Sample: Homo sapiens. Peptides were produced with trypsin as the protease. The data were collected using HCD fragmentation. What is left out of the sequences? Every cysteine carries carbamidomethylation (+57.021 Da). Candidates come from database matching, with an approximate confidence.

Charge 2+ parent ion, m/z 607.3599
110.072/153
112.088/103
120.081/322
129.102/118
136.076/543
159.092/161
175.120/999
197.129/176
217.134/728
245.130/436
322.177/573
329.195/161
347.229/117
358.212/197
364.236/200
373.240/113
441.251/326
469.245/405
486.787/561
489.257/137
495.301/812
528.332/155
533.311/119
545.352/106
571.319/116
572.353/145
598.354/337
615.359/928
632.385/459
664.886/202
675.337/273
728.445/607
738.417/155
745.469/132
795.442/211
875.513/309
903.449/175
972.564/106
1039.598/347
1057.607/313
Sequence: (pyro)-QLPFLSTLRR (0.99)
Molecular formula: C56H92N16O14
Theoretical neutral mass: 1212.6979 Da
Precursor error: +6.1 ppm
Explained intensity: 75%
Cleavages seen: 6 of 9
Protein: Spermatogenesis-associated protein 20 (SPATA20, Q8TB22)
Taxon: Homo sapiens
Measured neutral mass: 1212.705 Da
Residues the ladder does not order: Q1-L2, T7-R9
Peak annotations: {"112.088": "imm R-NH3", "120.081": "imm F", "175.120": "y1", "197.129": "a2", "217.134": "internal PF-CO", "245.130": "internal PF", "322.177": "b3", "358.212": "internal LPF", "364.236": "y6-H2O++", "373.240": "y6++", "441.251": "a4", "469.245": "b4", "486.787": "y8-NH3++", "495.301": "y8++", "528.332": "y4-NH3", "545.352": "y4", "598.354": "p-H2O++", "615.359": "y5-NH3", "632.385": "y5", "728.445": "y6-NH3", "745.469": "y6", "875.513": "y7-NH3", "972.564": "y8-NH3", "1039.598": "b9"}